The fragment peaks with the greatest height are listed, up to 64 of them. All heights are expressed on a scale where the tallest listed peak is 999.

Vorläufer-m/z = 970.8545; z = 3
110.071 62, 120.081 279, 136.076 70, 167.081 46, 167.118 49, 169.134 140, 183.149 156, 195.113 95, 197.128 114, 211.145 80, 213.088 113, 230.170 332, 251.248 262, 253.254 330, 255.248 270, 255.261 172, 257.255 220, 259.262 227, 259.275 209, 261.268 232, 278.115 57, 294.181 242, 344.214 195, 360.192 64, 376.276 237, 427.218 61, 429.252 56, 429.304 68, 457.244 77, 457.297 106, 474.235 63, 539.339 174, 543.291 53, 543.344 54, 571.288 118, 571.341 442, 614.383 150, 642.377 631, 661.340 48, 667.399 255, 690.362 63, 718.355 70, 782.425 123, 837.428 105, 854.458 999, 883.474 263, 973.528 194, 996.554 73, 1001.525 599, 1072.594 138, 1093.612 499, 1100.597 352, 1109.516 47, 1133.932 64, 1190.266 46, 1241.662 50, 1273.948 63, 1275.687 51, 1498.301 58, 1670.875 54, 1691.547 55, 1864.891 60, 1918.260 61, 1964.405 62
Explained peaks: 376.276 (y1), 539.339 (y2), 667.399 (y3), 782.425 (y4), 883.474 (y5), 996.554 (y6), 1093.612 (y7), 344.214 (b1), 457.297 (b2), 571.341 (b3), 642.377 (b4), 854.458 (b6), 1001.525 (b7), 1100.597 (b8), 1670.875 (b13), 837.428 (b6-NH3), 429.304 (a2), 543.344 (a3), 614.383 (a4), 973.528 (a7), 1072.594 (a8), 167.118 (int PP-CO), 169.134 (int VP-CO), 183.149 (int PI-CO), 195.113 (int PP), 197.128 (int VP), 211.145 (int PI), 213.088 (int PD), 278.115 (int YN), 294.181 (int VPP), 360.192 (int PVY), 427.218 (int PITD), 457.244 (int PPVY), 474.235 (int PVYN), 571.288 (int PPVYN), 718.355 (int PPVYNF), 120.081 (immonium F), 136.076 (immonium Y), 230.170 (tag ion)
Suggested sequence: [TMT6plex]-NLNAPDFVPPVYNFPITDQYK[TMT6plex] (confidence 99%)
PTMs: a TMT 6/10/11-plex tag on the N-terminus and a TMT 6/10/11-plex tag on K21
Molecular formula: C132[13C]8H206N28[15N]2O37
Bonds covered: 15 of 20
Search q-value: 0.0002
Measured neutral mass: 2909.542 Da
Residues the ladder does not order: P5-D6, P9-N13

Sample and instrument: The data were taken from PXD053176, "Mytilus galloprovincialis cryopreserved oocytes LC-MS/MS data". The sample was prepared from Mytilus galloprovincialis. Sample details: material: oocytes; multiplexed conditions: seawater control, DMSO 1.5 M, ethylene glycol 1.5 M, each cryoprotectant with flash freezing or monitored slow freezing; fraction: 6. Proteolytic enzyme: trypsin. The peptides were measured on LTQ Orbitrap Elite.